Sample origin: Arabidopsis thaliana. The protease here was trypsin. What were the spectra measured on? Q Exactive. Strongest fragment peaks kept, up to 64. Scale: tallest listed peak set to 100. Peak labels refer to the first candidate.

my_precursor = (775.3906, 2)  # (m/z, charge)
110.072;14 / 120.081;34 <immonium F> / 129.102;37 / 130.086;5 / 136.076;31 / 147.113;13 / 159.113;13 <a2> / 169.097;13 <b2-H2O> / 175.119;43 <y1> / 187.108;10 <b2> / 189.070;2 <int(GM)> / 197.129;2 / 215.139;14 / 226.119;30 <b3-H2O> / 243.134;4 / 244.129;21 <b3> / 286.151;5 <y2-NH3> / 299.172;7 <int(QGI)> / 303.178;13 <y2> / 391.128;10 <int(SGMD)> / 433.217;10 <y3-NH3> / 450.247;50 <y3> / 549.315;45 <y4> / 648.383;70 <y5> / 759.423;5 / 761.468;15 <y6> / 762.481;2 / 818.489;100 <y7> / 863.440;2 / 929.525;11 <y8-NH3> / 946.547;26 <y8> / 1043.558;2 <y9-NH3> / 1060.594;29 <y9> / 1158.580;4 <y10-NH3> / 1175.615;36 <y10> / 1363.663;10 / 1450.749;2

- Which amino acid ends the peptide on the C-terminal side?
  Arginine, i.e. R.

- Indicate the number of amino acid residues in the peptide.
  Peptide length = 14 residues.

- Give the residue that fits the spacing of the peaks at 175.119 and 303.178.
  The residue mass of glutamine (Q) is 128.059, which matches the gap of 128.059.

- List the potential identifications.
  VSGMDNQGIVVFQR (prob. 99%)

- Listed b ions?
  b2 and b3.

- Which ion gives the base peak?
  What appears at m/z 818.489 is y7, namely the last 7 residues (GIVVFQR), charge 1+.

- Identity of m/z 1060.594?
  The ion observed at m/z 1060.594 is y9. It represents the last 9 residues (NQGIVVFQR), charge 1+.

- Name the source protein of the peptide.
  Syntaxin-52 (SYP52, Q94KK7), residues 124 to 137 (shared; other genes: 1).